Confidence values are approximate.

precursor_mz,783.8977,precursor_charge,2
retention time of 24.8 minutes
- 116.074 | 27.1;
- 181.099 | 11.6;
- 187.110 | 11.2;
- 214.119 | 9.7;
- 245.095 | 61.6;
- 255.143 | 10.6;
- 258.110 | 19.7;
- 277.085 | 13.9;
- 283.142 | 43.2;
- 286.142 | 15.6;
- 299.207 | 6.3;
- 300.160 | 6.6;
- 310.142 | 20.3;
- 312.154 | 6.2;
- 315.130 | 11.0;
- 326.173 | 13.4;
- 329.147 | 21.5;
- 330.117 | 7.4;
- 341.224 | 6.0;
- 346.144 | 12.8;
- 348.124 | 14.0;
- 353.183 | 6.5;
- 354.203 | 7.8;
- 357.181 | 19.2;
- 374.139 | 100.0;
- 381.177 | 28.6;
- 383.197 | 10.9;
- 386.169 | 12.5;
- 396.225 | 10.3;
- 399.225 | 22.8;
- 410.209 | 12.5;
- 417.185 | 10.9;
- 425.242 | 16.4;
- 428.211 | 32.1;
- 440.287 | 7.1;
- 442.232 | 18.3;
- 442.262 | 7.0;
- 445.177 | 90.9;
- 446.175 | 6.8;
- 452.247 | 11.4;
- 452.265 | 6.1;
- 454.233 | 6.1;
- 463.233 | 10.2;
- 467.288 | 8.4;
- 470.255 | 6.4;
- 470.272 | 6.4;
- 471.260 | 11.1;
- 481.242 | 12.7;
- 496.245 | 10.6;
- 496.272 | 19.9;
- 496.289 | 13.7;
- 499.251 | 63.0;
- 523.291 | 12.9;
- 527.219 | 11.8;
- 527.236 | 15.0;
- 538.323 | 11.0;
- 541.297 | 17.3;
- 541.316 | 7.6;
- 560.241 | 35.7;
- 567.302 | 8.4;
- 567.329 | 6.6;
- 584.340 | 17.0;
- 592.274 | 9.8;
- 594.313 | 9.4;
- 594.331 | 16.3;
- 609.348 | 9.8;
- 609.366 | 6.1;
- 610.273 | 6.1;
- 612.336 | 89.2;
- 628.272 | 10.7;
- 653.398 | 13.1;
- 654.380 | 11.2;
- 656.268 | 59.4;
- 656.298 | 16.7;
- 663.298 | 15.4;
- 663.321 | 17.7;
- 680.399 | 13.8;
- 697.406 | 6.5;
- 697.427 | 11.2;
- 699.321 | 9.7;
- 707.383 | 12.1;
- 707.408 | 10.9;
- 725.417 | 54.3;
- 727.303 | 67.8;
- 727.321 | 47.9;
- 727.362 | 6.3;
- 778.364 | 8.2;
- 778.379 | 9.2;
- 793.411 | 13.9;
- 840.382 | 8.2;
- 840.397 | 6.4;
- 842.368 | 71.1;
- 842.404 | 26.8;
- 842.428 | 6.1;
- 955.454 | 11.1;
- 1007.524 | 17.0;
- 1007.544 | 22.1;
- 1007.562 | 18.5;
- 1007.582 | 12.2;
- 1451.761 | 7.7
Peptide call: IGLDAAALPGQPM[+15.9949]EAP
Probability: 0.90
Mods: oxidation on M13
Molecular formula: C68H111N17O23S
Monoisotopic mass: 1565.7759 Da
Backbone bonds with an ion: 7 of 15
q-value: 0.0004
Protein match: Amino acid transporter heavy chain SLC3A2 (SLC3A2, P08195)
Residues: 472-487
Protein's organism: Homo sapiens
Residues whose order the peaks leave open: I1-D4, P9-Q11, P12-E14, A15-P16
Identified fragments: 187.110 is y_2+ +AP | 560.241 is y_5+ +PM[+15.9949]E | 842.368 is y_8+ +PGQ | 955.454 is y_9+ +L | 399.225 is b_4+ | 470.255 is b_5+ +A | 541.297 is b_6+ +A | 612.336 is b_7+ +A | 725.417 is b_8+ +L | 1007.544 is b_11+ +PGQ | 445.177 is y_4-H2O+ | 727.303 is y_7-H2O+ | 452.247 is b_5-H2O+ | 523.291 is b_6-H2O+ | 594.331 is b_7-H2O+ | 707.408 is b_8-H2O+ | 442.262 is a_5+ | 584.340 is a_7+ | 697.427 is a_8+ | 214.119 is int. AAA | 258.110 is int. DAA | 283.142 is int. PGQ | 329.147 is int. DAAA | 348.124 is int. M[+15.9949]EA | 374.139 is int. PM[+15.9949]E | 396.225 is int. LPGQ | 656.268 is int. PGQPM[+15.9949]E

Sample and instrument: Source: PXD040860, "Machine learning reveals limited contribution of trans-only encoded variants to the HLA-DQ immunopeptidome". Sample origin: Homo sapiens. Conditions of this sample: run type: fraction series; strain: IHW09090; material: HLA-homozygous B lymphoblastoid cells; medium: RPMI with 15% fetal bovine serum and sodium pyruvate; extract: HLA-DQ-bound peptides (SPVL3 antibody affinity eluate); fraction: RP-HPLC fraction 23. Sample preparation did not include digestion with a protease. Acquired on TripleTOF 5600.